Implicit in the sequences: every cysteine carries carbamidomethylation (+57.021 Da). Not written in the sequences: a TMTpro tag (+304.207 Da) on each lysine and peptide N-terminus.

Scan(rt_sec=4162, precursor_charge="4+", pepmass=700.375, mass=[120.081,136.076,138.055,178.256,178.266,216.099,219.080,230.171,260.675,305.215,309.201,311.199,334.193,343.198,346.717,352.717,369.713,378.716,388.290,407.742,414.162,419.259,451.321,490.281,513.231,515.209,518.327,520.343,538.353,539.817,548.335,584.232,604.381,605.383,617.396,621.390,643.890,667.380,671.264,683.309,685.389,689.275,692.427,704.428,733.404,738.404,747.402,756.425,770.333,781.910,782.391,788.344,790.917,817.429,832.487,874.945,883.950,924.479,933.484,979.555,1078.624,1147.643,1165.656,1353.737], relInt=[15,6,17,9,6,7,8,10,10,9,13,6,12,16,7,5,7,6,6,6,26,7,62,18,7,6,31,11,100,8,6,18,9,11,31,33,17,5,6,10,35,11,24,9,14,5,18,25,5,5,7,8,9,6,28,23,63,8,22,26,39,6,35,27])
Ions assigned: 451.321 = y1, 538.353 = y2, 685.389 = y3, 343.198 = y3^2, 756.425 = y4, 378.716 = y4^2, 419.259 = b1, 518.327 = b2, 617.396 = b3, 704.428 = b4, 832.487 = b5, 979.555 = b6, 1078.624 = b7, 1165.656 = b8, 520.343 = y2-H2O, 260.675 = y2-H2O^2, 621.390 = y3-CH4SO, 667.380 = y3-H2O, 311.199 = y3-CH4SO^2, 334.193 = y3-H2O^2, 692.427 = y4-CH4SO, 346.717 = y4-CH4SO^2, 369.713 = y4-H2O^2, 1147.643 = b8-H2O, 216.099 = internal-SQ, 219.080 = internal-AM[+15.9949], 120.081 = imm. F, 305.215 = whole tag
Likeliest peptide: NVVSQFVSSM[+15.9949]SASADVLAM[+15.9949]SK
P(correct): 90%
Monoisotopic mass: 2797.4487 Da; Bond coverage: 12 of 20; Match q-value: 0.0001; From protein: Cytochrome b-c1 complex subunit Rieske, mitochondrial (Uqcrfs1, Q9CR68); Position in protein: 131-151; Neutral mass: 2797.471 Da

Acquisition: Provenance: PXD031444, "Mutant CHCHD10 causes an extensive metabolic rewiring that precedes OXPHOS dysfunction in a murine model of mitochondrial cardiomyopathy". Sample origin: Mus musculus. Sample details: material: heart. Proteolytic enzyme: trypsin. Fragmentation was carried out by HCD, with Orbitrap Fusion Lumos as the instrument.